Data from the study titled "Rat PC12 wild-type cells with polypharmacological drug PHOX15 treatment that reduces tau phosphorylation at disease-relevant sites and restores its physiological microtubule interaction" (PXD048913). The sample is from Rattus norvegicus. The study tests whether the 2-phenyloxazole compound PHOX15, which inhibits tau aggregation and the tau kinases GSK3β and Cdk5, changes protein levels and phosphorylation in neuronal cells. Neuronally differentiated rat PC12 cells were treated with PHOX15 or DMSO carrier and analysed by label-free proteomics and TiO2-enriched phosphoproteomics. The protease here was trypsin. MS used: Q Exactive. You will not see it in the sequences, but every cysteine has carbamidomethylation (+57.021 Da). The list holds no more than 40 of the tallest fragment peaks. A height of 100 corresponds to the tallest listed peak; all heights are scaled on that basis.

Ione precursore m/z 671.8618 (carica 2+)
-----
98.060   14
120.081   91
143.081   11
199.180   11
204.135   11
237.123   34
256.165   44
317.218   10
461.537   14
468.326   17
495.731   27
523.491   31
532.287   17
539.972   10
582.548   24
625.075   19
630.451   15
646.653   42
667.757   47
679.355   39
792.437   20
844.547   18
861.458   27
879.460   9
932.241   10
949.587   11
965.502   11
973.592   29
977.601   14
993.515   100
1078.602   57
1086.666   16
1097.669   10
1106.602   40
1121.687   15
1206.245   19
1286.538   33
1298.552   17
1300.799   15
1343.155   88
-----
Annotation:
mz,ion
237.123,y2
532.287,b4
679.355,b5
792.437,b6
993.515,b8
1106.602,b9
861.458,b7-H2O
1078.602,a9
120.081,F immonium
First choice: RFLDFISNIFA
Est. probability: 99%
Modified residues: none | Chemical formula: C65H95N15O16 | Share of listed intensity explained: 39% | Backbone bonds with an ion: 5 of 10 | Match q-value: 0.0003 | Neutral mass: 1341.709 Da
Probable co-eluting peptide: AALLETLSLLLGK (2+), giving b2 143.081, y2 204.135, b3 256.165, y3 317.218, y8 844.547, y9 973.592